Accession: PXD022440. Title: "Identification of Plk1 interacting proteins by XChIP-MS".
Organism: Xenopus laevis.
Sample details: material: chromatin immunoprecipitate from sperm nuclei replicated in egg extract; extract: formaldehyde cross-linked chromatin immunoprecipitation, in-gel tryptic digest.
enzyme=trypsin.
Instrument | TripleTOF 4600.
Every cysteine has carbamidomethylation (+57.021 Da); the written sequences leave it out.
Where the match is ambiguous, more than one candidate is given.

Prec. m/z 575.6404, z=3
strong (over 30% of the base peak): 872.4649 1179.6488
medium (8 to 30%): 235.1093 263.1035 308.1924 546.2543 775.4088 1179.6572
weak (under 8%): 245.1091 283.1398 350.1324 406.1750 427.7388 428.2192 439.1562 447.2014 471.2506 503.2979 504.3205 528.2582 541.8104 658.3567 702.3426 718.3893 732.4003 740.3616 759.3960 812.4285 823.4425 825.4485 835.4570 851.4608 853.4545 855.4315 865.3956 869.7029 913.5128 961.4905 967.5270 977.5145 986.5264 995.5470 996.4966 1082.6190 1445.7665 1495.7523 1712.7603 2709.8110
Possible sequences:
#1 DFSPVPPLPGQSSQLR, very high
Modified residues: none
Monoisotopic mass: 1723.8893 Da
Mass error: +5.8 ppm
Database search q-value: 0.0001
Neutral mass: 1723.899 Da
Order not fixed by the main ion series: D1-F2, P4-V5, Q11-S12, S13-R16
Assignments: a2 (235.1093), b2 (263.1035), internal PGQ (283.1398), b3 (350.1324), y8-NH3 2+ (428.2192), y4 (503.2979), internal PVPPL (504.3205), y10 2+ (541.8104), b5 (546.2543), y6 (718.3893), b7 (740.3616), y7 (775.4088), a8 (825.4485), b8 (853.4545), y8-NH3 (855.4315), y8 (872.4649), y9-H2O (967.5270), y11 (1179.6488), y14-NH3 (1445.7665)